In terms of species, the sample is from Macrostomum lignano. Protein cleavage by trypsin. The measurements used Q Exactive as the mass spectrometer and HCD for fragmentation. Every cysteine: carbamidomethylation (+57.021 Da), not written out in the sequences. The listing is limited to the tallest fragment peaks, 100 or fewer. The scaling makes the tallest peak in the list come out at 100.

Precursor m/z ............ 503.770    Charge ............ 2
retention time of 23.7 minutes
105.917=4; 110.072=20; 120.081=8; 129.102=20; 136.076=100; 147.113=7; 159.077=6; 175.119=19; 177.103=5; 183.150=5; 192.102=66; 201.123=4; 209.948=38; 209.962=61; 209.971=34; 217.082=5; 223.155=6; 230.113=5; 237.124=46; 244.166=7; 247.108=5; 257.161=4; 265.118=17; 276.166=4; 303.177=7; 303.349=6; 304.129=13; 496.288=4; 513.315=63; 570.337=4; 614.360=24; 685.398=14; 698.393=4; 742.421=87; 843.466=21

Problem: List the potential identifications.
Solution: {"YTGATPIAGR": "99%"}

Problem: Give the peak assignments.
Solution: 136.076 (Y immonium), 159.077 (TG internal), 175.119 (y1), 230.113 (TGA internal), 237.124 (a2), 247.108 (b2-H2O), 257.161 (y5²⁺), 265.118 (b2), 303.177 (y3), 304.129 (b3-H2O), 496.288 (y5-NH3), 513.315 (y5), 614.360 (y6), 685.398 (y7), 742.421 (y8), 843.466 (y9)

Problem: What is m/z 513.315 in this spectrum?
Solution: The peak at m/z 513.315 is the ion y5, which here means the last 5 residues (PIAGR), charge 1+.

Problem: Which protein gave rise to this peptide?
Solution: Small ribosomal subunit protein uS2 (A0A1I8IQ89), residues 100 to 109; the same sequence is also encoded elsewhere (other genes: 8).

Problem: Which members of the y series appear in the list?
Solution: y1, y3, y5, y6, y7, y8 and y9.